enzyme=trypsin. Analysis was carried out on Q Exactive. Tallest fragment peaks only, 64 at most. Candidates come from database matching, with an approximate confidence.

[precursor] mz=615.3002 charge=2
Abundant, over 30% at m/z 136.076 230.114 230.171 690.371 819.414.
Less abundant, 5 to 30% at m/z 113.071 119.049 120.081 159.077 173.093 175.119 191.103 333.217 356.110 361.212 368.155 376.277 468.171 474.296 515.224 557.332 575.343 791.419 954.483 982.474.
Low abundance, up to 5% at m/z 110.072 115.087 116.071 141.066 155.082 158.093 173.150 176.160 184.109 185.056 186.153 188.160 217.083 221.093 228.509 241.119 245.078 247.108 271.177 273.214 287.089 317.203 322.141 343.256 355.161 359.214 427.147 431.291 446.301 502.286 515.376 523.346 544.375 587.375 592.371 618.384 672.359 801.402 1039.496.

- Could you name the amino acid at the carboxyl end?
  Alanine, A.

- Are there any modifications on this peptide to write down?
  Modified: yes (a TMT 6/10/11-plex tag on the N-terminus).

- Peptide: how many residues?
  Length: 9 residues.

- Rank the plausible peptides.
  1) [+229.1629]-MLTDEYGTA (prob. 99%)

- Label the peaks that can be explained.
  immonium Y 136.076, int. GT-H2O 141.066, int. GT 159.077, y2-H2O 173.093, y2 191.103, int. TD 217.083, int. YG 221.093, y3-H2O 230.114, intact tag 230.171, int. DE 245.078, int. YGT 322.141, a1 333.217, b1 361.212, a2 446.301, b2 474.296, b3-H2O 557.332, b3 575.343, b4-H2O 672.359, b4 690.371, a5 791.419, b5-H2O 801.402, b5 819.414, a6 954.483, b6 982.474, b7 1039.496

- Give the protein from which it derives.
  Eukaryotic peptide chain release factor subunit 1 (SUP45, P12385), residues 48 to 56.

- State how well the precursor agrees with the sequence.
  The deviation from the calculated m/z of 615.2997 is +0.8 ppm.

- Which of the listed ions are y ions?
  y2.

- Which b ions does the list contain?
  b1, b2, b3, b4, b5, b6 and b7.